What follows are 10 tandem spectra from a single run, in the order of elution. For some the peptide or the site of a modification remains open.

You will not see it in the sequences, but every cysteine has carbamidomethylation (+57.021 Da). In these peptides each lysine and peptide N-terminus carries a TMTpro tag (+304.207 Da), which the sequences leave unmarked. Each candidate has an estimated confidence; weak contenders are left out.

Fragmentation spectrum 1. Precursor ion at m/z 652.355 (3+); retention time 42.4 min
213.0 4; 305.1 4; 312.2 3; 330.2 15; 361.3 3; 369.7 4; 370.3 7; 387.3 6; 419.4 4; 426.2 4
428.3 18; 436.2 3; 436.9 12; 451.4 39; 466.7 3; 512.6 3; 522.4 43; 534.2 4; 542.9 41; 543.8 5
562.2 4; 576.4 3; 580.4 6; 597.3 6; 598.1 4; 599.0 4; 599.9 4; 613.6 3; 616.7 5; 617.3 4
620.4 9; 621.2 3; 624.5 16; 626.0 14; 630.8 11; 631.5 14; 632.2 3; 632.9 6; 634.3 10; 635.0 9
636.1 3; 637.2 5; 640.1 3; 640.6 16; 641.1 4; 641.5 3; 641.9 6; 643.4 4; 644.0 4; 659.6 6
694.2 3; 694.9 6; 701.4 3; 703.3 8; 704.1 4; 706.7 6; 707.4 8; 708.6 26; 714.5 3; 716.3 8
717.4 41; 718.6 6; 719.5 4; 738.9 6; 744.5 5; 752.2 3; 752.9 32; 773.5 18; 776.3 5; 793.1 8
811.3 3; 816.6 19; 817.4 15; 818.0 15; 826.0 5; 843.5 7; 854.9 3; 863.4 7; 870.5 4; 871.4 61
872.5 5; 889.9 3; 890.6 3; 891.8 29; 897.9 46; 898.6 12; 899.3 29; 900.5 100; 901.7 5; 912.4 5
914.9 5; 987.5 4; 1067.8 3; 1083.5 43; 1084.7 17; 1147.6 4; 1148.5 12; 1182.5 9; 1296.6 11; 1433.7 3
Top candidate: SSTQYPDVNHAK
Match probability: 99%
Alternative assignments: none found
Bond coverage: 8 of 11 | Protein's organism: Mus musculus | Termini: one end was not made by the enzyme
Peak identities: {"330.2": "y6^3 or y3^2", "387.3": "y4^2", "436.9": "y5^2", "451.4": "y1", "522.4": "y2", "542.9": "y7^2", "580.4": "b3", "624.5": "y8^2", "708.6": "b10-18^2 or b4", "717.4": "b10^2", "752.9": "b11^2", "773.5": "y4", "871.4": "b5", "1083.5": "b7", "1296.6": "b9", "1433.7": "b10"}

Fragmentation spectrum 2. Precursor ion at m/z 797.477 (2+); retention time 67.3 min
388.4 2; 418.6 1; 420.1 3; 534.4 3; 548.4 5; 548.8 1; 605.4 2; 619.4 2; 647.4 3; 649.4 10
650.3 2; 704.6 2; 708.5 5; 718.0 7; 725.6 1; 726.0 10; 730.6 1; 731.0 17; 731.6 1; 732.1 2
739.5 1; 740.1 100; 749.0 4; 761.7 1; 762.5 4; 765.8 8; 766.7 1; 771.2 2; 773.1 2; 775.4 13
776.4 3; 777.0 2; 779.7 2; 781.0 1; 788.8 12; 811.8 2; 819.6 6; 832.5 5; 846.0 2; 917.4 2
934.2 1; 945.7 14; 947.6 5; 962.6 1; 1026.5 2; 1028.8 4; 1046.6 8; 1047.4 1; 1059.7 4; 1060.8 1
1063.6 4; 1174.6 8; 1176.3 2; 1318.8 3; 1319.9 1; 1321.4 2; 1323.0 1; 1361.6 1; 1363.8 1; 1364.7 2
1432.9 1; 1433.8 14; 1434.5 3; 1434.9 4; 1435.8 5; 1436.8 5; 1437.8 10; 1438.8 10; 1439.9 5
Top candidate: DNIQGITKP
Match probability: 99%
Alternative assignments: none found
Bond coverage: 8 of 8 | Protein's organism: Mus musculus | Termini: one end was not made by the enzyme
Peak identities: {"420.1": "b1", "534.4": "b2", "548.4": "y2", "647.4": "b3", "649.4": "y3", "650.3": "y3 isotope", "731.0": "b8-18^2", "740.1": "b8^2", "762.5": "y4", "775.4": "b4", "776.4": "b4 isotope", "819.6": "y5", "832.5": "b5", "945.7": "b6", "947.6": "y6", "1046.6": "b7", "1047.4": "b7 isotope", "1174.6": "y8"}

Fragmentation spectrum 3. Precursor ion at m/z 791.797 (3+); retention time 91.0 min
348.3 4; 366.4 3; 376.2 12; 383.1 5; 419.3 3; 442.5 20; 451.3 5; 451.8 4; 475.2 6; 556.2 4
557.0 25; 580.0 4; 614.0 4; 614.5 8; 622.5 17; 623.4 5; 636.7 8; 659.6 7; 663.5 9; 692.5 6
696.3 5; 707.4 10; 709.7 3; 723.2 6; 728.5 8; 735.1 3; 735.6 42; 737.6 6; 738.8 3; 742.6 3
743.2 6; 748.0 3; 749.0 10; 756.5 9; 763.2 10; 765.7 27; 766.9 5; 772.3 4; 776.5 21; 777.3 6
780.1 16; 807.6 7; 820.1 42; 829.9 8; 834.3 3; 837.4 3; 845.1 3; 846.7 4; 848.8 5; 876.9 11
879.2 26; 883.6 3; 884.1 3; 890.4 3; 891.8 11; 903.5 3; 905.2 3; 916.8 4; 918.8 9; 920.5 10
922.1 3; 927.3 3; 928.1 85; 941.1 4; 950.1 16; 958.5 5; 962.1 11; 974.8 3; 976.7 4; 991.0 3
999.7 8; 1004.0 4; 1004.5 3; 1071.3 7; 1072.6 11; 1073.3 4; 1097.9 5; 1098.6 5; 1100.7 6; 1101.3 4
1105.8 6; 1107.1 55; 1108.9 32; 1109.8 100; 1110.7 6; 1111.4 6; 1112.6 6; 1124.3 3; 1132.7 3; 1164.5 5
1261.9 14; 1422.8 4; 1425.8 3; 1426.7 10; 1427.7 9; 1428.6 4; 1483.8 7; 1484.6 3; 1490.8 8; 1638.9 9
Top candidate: AVFIPAGWDNDKK
Match probability: 99%
Alternative assignments: none found
Bond coverage: 8 of 12 | Protein's organism: Mus musculus | Termini: one end was not made by the enzyme
Peak identities: {"376.2": "b1", "442.5": "y2^2", "557.0": "y4^2", "622.5": "b3", "623.4": "b3 isotope", "707.4": "y6^2", "735.6": "b4", "820.1": "y9^2", "876.9": "y10^2", "950.1": "y11^2", "962.1": "b12^2", "999.7": "y12^2", "1261.9": "b9", "1490.8": "b11", "1638.9": "y9"}

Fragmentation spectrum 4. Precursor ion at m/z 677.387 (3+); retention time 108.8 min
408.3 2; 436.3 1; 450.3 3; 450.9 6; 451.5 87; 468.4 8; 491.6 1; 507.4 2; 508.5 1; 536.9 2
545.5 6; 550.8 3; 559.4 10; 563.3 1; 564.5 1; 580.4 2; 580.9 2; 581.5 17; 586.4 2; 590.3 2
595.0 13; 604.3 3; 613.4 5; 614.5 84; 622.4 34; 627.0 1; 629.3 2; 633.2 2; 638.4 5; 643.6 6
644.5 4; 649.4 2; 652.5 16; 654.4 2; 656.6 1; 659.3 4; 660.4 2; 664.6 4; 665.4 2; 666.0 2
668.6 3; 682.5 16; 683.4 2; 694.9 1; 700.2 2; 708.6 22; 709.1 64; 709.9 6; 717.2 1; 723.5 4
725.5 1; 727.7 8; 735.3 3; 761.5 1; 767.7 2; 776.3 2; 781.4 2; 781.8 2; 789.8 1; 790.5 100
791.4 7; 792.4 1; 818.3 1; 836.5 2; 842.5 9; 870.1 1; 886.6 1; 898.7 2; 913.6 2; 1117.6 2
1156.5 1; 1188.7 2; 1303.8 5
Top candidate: YITPD[Dehydrated]QLADLYK
Match probability: 80%
Alternative assignments: none found
Peak identities: {"451.5": "y1", "468.4": "b1", "559.4": "b7^2", "581.5": "b2", "595.0": "b8^2", "614.5": "y2", "643.6": "b9-18^2", "652.5": "b9^2", "654.4": "a3", "664.6": "b3-18", "682.5": "b3", "683.4": "b3 isotope", "700.2": "b10-18^2", "709.1": "b10^2", "727.7": "y3", "790.5": "b11^2", "842.5": "y4", "913.6": "y5", "1117.6": "b7", "1188.7": "b8", "1303.8": "b9"}

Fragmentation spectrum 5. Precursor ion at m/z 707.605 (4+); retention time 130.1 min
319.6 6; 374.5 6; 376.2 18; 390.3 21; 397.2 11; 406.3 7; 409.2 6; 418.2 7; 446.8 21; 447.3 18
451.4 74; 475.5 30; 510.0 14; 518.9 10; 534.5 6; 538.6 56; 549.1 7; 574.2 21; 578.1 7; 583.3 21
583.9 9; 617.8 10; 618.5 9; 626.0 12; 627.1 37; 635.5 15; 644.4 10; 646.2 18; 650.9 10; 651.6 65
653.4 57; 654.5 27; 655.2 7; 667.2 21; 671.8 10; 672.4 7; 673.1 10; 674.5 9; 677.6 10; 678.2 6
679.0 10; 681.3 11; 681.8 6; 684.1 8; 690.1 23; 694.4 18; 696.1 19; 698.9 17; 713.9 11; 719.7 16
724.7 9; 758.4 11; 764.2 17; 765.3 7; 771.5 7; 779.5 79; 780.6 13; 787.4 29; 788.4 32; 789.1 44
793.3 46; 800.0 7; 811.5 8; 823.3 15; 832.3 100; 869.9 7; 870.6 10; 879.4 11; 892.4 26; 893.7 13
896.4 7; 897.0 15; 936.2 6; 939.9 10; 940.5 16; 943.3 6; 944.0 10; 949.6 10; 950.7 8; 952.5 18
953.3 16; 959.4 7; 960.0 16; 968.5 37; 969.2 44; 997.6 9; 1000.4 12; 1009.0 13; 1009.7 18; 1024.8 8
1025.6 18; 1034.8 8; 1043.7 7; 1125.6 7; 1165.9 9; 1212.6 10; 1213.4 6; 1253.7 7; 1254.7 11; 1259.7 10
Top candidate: S[Phospho]PPLLGSESPYEDFLSADSK
Match probability: 90%
Alternative assignments: none found
Bond coverage: 11 of 19 | Protein's organism: Mus musculus
Peak identities: {"406.3": "y5^2", "451.4": "y1", "475.5": "b6^2", "538.6": "y2", "635.5": "y3-18", "653.4": "y3", "654.5": "y3 isotope", "724.7": "y4", "779.5": "b4", "780.6": "b4 isotope", "788.4": "y11^2", "811.5": "y5", "832.3": "y12^2", "892.4": "b5", "939.9": "y14^2", "949.6": "b6", "952.5": "b14^2", "968.5": "y15^2", "1043.7": "b16-18^2", "1165.9": "b8"}

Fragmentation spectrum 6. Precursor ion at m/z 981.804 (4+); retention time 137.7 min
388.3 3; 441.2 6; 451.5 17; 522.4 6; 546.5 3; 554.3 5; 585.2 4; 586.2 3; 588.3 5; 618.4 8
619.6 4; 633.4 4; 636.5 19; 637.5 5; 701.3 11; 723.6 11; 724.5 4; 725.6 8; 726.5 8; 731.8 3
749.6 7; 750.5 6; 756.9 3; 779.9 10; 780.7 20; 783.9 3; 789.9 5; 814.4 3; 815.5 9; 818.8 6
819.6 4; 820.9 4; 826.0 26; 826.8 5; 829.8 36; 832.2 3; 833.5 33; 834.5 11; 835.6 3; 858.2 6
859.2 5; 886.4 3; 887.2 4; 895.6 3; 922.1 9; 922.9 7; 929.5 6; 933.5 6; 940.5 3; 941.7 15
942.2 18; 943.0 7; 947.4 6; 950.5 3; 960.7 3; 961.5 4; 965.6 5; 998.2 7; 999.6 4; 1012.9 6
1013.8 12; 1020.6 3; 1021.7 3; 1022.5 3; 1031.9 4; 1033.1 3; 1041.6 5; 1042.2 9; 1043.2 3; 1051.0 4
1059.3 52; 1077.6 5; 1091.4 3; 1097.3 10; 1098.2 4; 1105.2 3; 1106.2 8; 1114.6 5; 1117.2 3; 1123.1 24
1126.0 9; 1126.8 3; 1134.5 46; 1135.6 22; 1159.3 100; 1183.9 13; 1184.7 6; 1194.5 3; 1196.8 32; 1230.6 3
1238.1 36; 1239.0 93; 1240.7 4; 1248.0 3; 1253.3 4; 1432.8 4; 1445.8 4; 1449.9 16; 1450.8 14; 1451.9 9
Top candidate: ELASQPD[Dehydrated]VDGFLVGGASLKPEFVDIINAK
Match probability: 55%
Alternative assignments: ELASQPDVD[Dehydrated]GFLVGGASLKPEFVDIINAK, probability 25%
Peak identities, assuming the first: {"451.5": "y1", "522.4": "y2", "618.4": "b3", "619.6": "b3 isotope", "636.5": "y3", "637.5": "y3 isotope", "723.6": "b11^2", "725.6": "y10^2", "749.6": "y4", "779.9": "b12^2", "815.5": "b5-18", "829.8": "b13^2", "833.5": "b5", "834.5": "b5 isotope", "922.1": "b16^2", "941.7": "y11^2", "1126.8": "b8", "1134.5": "y16^2", "1183.9": "y17^2", "1238.1": "b19^2", "1445.8": "b11", "1449.9": "y10", "1450.8": "y10 isotope"}

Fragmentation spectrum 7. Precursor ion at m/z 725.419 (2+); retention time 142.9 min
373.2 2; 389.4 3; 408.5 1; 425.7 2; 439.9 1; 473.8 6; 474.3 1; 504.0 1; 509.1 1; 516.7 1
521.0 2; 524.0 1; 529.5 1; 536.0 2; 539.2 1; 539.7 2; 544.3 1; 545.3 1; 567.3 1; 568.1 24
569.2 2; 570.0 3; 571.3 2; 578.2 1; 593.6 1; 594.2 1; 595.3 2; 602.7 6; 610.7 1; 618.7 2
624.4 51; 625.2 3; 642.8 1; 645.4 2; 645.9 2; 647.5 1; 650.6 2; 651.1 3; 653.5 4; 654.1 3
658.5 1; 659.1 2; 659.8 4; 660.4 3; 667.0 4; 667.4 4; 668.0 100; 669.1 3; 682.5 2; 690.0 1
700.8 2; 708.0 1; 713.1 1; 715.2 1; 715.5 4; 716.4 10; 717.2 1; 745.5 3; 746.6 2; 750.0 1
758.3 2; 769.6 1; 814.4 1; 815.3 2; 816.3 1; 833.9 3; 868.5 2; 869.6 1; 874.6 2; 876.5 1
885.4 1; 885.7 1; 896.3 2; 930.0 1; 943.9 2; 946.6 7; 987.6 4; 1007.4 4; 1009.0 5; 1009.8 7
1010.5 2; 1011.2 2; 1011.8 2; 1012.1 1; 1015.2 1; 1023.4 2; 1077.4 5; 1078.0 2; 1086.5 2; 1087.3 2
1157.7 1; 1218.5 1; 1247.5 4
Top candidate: SALASVIMGLSP
Match probability: 90%
Alternative assignments: none found
Bond coverage: 5 of 11 | Protein's organism: Mus musculus | Termini: one end was not made by the enzyme
Peak identities: {"568.1": "b9^2", "874.6": "y9", "946.6": "b7", "987.6": "y10", "1077.4": "b8"}

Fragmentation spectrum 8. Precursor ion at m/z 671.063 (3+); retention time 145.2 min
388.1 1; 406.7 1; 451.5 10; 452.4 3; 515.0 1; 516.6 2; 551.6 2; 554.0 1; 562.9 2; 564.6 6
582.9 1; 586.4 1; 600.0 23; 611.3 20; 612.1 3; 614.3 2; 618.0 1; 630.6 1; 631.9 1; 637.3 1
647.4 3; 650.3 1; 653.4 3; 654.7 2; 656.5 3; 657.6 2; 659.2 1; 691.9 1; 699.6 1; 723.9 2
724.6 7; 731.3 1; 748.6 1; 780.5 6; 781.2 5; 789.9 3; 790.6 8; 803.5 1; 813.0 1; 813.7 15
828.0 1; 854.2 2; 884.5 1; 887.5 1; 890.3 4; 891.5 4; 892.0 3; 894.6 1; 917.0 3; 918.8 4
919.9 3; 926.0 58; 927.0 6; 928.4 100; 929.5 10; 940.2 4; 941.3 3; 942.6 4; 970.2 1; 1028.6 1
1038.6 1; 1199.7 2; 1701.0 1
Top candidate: no peptide assigned

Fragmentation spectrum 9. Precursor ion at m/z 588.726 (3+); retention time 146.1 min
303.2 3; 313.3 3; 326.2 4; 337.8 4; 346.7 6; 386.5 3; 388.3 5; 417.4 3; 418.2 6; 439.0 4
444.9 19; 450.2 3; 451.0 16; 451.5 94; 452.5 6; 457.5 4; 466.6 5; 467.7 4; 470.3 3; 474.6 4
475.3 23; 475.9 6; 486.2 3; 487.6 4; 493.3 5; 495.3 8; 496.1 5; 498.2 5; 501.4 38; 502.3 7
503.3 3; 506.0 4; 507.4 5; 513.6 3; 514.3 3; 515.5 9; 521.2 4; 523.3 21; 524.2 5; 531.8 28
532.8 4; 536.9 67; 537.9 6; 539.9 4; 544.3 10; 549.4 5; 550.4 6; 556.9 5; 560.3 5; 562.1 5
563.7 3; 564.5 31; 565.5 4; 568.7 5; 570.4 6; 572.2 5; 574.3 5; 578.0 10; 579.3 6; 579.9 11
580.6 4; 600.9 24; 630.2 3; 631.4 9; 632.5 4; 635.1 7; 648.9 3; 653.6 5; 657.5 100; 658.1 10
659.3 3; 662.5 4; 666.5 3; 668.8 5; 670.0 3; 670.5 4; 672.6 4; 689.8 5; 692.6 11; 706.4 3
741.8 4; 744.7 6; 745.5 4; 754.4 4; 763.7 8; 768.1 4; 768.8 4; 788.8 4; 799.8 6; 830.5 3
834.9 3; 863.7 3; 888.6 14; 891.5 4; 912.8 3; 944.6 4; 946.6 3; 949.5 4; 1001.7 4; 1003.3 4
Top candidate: LLPLFLAQLK
Match probability: 99%
Alternative assignments: none found
Bond coverage: 5 of 9 | Termini: one end was not made by the enzyme
Peak identities: {"444.9": "b5^2", "451.5": "y1", "452.5": "y1 isotope", "501.4": "b6^2", "536.9": "b7^2", "564.5": "y2", "565.5": "y2 isotope", "600.9": "b8^2", "657.5": "b9^2", "692.6": "y3", "763.7": "y4", "888.6": "b5", "1001.7": "b6"}

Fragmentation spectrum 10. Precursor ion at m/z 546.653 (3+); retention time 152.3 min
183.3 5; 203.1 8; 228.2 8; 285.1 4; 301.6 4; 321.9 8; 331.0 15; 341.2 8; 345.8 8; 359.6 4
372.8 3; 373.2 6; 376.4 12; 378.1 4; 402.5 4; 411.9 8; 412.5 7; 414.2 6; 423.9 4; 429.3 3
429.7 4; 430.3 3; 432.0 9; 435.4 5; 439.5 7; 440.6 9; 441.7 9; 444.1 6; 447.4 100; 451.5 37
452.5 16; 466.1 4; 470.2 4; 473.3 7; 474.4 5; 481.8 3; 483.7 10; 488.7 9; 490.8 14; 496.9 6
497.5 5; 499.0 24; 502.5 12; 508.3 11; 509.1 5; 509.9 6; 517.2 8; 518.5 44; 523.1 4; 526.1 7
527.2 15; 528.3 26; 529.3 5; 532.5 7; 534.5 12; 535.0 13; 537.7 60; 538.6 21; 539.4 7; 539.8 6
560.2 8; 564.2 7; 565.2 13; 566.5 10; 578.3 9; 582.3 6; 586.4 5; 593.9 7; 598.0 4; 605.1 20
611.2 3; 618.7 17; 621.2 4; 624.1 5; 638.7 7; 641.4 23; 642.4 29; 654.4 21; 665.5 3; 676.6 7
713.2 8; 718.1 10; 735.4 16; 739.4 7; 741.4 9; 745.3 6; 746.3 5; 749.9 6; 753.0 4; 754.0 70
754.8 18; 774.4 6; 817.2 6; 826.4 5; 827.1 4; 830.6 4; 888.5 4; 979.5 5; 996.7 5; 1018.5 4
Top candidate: LTTDFNVIVQAL
Match probability: 80%
Alternative assignments: none found
Peak identities: {"203.1": "y2", "331.0": "y3", "499.0": "b6^2", "605.1": "b8^2", "642.4": "y6", "654.4": "b9^2", "735.4": "b4", "754.0": "b11^2", "1018.5": "y9"}

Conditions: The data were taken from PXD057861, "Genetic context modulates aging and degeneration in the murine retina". This sample is of Mus musculus origin. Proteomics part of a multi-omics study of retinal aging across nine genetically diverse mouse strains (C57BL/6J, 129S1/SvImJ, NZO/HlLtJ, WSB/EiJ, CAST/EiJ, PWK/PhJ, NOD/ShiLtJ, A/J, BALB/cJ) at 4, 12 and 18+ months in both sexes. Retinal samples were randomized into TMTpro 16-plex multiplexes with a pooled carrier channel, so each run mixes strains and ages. Experimental condition: material: retina; mixed conditions: nine mouse strains at 4, 12 and 18 months, both sexes, plus pooled carrier channel. Protease used: trypsin. The instrument was Orbitrap Eclipse, and the fragmentation method was CID. The fragment scans are low resolution (about ±0.5 m/z).